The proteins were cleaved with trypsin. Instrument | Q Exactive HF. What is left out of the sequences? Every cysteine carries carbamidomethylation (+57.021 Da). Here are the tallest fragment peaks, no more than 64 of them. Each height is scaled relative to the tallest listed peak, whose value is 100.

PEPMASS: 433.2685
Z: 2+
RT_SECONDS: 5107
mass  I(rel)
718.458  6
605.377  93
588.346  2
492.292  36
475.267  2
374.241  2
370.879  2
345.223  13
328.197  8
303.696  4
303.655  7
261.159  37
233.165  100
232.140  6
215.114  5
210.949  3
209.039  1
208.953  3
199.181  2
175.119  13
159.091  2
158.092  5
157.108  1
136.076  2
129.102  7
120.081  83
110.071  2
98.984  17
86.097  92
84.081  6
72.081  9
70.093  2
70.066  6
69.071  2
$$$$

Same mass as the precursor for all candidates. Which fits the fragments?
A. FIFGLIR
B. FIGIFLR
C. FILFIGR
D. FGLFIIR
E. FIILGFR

C, which is FILFIGR.

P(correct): 0.99
Peaks accounted for: 175.12: y1, 232.14: y2, 345.22: y3, 492.29: y4, 605.38: y5, 718.46: y6, 261.16: b2, 374.24: b3, 157.11: y1-H2O, 158.09: y1-NH3, 215.11: y2-NH3, 328.20: y3-NH3, 475.27: y4-NH3, 588.35: y5-NH3, 233.17: a2, 86.10: Imm-L/I, 120.08: Imm-F